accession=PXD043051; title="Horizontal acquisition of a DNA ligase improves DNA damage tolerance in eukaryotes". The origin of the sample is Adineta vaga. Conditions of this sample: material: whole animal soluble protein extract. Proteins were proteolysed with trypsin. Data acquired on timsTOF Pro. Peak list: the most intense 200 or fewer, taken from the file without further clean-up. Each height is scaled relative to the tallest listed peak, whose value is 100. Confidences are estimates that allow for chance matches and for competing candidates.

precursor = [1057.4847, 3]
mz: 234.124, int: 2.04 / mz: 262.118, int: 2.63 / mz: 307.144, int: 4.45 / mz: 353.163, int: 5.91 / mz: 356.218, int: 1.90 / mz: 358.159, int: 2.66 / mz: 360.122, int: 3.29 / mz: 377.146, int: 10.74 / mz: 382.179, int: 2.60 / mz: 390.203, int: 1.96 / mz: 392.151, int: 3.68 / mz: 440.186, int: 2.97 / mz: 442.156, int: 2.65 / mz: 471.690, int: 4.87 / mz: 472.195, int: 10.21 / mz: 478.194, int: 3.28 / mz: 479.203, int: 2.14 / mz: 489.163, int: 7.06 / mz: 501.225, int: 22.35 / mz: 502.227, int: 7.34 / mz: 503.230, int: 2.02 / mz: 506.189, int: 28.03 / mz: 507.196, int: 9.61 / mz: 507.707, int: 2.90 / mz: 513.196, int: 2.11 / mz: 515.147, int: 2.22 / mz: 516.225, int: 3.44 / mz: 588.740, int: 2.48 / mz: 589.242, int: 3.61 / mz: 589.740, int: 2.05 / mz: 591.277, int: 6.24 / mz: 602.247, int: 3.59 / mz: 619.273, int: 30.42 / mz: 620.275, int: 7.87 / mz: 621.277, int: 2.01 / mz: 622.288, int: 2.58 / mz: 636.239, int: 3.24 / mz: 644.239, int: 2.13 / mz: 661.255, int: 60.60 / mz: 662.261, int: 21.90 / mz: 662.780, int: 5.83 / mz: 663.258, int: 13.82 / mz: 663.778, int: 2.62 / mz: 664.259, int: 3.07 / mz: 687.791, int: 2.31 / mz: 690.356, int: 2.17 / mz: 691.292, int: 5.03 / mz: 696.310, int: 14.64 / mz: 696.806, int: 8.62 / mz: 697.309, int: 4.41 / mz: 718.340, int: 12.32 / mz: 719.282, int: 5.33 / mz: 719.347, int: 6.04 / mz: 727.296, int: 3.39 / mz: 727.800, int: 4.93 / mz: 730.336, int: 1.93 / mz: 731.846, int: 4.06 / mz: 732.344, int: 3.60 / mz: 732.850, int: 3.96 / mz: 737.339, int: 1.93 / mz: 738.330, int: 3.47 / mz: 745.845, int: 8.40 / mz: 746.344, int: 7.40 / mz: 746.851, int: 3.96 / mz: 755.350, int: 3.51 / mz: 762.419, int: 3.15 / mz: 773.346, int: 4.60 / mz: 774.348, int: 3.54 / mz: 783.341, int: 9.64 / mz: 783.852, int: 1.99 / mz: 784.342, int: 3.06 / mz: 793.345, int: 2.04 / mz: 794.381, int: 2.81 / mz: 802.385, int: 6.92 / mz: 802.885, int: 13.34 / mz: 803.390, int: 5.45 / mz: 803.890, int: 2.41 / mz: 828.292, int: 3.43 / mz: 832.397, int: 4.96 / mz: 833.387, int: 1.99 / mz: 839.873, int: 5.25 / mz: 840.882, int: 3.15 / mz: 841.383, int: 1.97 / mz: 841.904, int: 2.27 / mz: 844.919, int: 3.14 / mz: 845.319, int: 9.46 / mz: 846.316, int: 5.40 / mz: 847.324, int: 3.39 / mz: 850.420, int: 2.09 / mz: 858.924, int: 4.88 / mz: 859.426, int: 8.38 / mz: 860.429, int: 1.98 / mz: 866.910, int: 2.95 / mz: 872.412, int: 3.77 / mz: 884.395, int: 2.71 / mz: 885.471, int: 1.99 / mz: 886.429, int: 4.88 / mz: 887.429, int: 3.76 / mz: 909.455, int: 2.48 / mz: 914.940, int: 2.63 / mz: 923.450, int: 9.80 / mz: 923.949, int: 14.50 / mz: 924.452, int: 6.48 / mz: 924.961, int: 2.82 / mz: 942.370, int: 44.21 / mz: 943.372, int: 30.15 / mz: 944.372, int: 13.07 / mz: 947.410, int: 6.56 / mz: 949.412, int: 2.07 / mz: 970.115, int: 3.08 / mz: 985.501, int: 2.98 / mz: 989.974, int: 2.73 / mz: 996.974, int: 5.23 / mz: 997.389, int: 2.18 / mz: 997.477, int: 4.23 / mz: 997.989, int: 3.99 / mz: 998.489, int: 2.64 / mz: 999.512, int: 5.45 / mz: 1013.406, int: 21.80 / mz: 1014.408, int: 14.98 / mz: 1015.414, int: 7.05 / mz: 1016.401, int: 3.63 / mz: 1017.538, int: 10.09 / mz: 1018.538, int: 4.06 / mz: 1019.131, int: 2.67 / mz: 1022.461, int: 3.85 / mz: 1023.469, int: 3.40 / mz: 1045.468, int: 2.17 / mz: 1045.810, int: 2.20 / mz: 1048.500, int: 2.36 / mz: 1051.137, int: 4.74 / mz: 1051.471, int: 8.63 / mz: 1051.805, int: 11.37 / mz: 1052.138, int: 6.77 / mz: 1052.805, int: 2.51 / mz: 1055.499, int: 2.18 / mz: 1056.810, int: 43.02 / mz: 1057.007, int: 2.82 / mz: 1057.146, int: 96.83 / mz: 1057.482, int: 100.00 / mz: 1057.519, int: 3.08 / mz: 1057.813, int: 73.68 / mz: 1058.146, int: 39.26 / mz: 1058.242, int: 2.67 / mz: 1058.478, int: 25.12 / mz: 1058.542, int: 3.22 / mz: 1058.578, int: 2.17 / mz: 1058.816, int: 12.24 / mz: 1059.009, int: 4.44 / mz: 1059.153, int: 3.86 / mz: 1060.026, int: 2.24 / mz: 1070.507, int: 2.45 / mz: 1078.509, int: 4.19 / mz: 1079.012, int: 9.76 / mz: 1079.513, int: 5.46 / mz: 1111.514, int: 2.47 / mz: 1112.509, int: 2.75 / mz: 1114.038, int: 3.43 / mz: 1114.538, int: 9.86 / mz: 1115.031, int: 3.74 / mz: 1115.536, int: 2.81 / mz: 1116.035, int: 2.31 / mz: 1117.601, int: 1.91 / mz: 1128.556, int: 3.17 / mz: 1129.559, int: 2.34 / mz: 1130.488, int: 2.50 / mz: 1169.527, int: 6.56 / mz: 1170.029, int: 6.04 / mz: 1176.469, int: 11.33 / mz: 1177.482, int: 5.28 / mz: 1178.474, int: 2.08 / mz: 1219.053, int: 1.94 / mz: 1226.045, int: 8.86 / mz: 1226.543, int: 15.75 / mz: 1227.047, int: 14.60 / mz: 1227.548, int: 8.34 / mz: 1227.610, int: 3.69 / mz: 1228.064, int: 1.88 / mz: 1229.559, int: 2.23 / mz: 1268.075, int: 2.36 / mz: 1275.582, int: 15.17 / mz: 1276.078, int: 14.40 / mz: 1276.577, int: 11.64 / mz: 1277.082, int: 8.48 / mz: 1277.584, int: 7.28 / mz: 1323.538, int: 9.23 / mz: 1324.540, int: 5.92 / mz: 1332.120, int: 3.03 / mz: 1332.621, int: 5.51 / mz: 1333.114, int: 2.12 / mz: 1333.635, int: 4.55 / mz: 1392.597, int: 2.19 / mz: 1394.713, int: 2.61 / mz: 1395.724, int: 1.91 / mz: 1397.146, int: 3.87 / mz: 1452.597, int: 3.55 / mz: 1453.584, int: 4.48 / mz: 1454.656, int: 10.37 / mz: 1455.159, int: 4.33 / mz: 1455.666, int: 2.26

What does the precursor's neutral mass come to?
3169.432 Da; that is (m/z − 1.00728) times 3.

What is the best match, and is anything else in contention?
NFDEIVNDNSKDVLIEFYAPWC[+57.0215]GHC[+57.0215]K (confidence 99%)

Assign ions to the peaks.
a2: 234.124
b2: 262.118
y2: 307.144
internal LIE: 356.218
internal DEI: 358.159
b3-17: 360.122
b3: 377.146
internal FYA: 382.179
internal IEF: 390.203
a4: 478.194
b4-17: 489.163
y4: 501.225
y4 iso1: 502.227
y4 iso2: 503.230
b4: 506.189
b4 iso1: 507.196
internal C[+57.0215]GHC[+57.0215]: 515.147
a5: 591.277
b5-17: 602.247
b5: 619.273
b5 iso1: 620.275
b5 iso2: 621.277
y5: 661.255
y5 iso1: 662.261
b12-17^2+: 687.791
b12^2+: 696.310
b12^2+ iso1: 696.806
b12^2+ iso2: 697.309
b6: 718.340
y11-17^2+: 719.282
b6 iso1: 719.347
y11^2+: 727.800
b13-17^2+: 737.339
b13^2+: 745.845
b13^2+ iso1: 746.344
b13^2+ iso2: 746.851
b14^2+: 802.385
b14^2+ iso1: 802.885
b14^2+ iso2: 803.390
b14^2+ iso3: 803.890
b15-17^2+: 850.420
b15^2+: 858.924
b15^2+ iso1: 859.426
b16-17^2+: 914.940
b16^2+: 923.450
b16^2+ iso1: 923.949
b16^2+ iso2: 924.452
b16^2+ iso3: 924.961
b8: 947.410
b17^2+: 996.974
b17^2+ iso1: 997.477
y17^2+: 1055.499
precursor^3+: 1057.482
precursor^3+ iso1: 1057.813
precursor^3+ iso2: 1058.146
precursor^3+ iso3: 1058.478
b18^2+: 1078.509
b18^2+ iso1: 1079.012
b18^2+ iso2: 1079.513
y18^2+: 1112.509
b19^2+: 1114.038
b10-18: 1130.488
y21-17^2+: 1268.075
Likely also present: AC[+57.0215]MDAGIMFVGPTPDVIYR, charge 2, m/z 1057.00; its peaks: y6 762.419, b9 997.389, y9 1017.538, y12 1394.713